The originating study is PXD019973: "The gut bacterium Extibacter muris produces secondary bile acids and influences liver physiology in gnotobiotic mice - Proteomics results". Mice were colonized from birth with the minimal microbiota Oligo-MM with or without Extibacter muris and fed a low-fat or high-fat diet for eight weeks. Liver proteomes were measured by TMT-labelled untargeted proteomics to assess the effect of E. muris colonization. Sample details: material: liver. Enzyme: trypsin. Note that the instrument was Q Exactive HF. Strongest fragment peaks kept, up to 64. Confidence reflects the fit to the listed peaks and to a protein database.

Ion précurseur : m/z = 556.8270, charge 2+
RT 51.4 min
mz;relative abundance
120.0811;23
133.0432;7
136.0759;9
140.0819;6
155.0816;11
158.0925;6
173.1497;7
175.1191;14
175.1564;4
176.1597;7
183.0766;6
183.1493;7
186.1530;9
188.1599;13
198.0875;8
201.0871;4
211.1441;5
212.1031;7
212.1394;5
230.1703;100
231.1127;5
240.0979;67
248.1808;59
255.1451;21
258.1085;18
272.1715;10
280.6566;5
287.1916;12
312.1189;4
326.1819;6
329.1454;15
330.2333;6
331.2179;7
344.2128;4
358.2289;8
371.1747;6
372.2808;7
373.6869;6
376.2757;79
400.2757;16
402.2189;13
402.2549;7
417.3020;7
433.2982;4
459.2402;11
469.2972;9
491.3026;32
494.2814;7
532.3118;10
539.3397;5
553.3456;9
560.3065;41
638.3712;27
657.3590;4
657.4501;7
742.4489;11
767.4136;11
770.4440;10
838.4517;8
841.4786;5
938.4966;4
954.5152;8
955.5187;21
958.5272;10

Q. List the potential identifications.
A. (+229.16)-GLC(+57.02)PLAPR
Estimated probability: 99%
Next best: n/a

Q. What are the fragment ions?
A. 133.04 = C(cam) immonium, 158.09 = y1-NH3, 175.12 = y1, 230.17 = intact tag, 255.15 = y2-NH3, 272.17 = y2, 287.19 = b1, 326.18 = y3-NH3, 372.28 = a2, 400.28 = b2, 532.31 = a3, 553.35 = y5, 560.31 = b3, 657.36 = b4, 742.45 = a5, 770.44 = b5, 841.48 = b6